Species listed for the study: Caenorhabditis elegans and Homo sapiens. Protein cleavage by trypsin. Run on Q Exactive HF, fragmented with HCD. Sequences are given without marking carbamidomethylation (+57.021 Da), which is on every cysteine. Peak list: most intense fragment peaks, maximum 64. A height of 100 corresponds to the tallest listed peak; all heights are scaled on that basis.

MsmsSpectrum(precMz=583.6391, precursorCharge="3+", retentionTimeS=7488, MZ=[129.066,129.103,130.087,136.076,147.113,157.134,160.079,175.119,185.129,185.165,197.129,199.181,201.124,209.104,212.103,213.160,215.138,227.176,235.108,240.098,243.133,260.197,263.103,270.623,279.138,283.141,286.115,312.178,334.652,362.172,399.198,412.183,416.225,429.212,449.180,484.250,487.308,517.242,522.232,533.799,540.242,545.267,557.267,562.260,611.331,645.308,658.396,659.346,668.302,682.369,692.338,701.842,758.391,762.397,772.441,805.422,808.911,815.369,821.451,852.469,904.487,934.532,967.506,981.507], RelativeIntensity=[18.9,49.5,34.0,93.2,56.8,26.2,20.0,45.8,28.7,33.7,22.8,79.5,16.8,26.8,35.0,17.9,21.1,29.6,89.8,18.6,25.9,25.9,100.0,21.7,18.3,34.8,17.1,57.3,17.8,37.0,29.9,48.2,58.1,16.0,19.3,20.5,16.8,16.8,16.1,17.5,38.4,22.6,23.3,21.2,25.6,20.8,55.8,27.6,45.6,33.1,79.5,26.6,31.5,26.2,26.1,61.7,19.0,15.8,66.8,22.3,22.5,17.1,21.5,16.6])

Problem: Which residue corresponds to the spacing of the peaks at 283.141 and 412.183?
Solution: gap=129.042; residue=glutamate (E); residue mass=129.043

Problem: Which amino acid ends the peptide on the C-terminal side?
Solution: It is lysine (K).

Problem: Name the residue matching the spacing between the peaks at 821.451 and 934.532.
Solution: Measured gap 113.081 versus residue mass 113.084: a match to leucine or isoleucine (L/I).

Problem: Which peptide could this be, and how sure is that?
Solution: PNAEQQFLYGNNILK
Estimated confidence: very strong, 99%

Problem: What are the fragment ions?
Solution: Y immonium = 136.076 | y_7 = 821.451 | y_1 = 147.113 | y_6 = 658.396 | y_1-18 = 129.103 | b_4 = 412.183 | b_6 = 668.302 | b_5 = 540.242 | b_2 = 212.103 | b_3 = 283.141 | y_1-17 = 130.087 | internal GNNI = 399.198 | y_2 = 260.197 | internal YGNN = 449.180 | internal GNN = 286.115 | y_8 = 934.532 | b_5-18 = 522.232 | b_7 = 815.369

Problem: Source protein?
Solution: 60S ribosome subunit biogenesis protein NIP7 homolog (C43E11.9, P91154, Caenorhabditis elegans), residues 101 to 115.

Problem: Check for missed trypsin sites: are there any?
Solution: Missed sites: 0.

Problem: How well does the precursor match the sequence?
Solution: The expected m/z is 583.6371, making the error +3.5 ppm.